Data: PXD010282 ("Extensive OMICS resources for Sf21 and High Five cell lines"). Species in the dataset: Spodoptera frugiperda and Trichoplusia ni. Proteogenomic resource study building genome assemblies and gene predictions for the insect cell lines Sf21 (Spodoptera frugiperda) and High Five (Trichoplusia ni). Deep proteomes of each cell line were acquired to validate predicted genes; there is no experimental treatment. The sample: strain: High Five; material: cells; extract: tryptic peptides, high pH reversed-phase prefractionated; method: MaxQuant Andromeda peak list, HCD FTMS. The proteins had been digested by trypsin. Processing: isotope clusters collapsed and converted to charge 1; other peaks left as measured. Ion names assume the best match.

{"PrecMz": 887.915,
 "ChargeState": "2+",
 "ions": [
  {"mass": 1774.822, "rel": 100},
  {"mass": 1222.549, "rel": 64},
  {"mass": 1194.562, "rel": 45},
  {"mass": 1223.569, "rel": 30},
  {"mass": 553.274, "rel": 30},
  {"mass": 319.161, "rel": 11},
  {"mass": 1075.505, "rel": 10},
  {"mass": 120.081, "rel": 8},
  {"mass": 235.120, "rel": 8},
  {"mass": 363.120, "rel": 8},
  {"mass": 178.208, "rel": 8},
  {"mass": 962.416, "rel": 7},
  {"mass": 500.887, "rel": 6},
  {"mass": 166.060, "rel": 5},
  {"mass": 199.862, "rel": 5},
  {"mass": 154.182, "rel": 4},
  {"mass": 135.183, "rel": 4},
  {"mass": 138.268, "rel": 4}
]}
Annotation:
319.161	y3
553.274	y5
962.416	b8
1075.505	b9
1222.549	b10
1194.562	a10
1774.822	prec
120.081	F immonium
Top hit: C(pyrocam)ALDRDFTLFPHGDK
Conf.: very weak, 35%
Precursor neutral mass: 1773.815 Da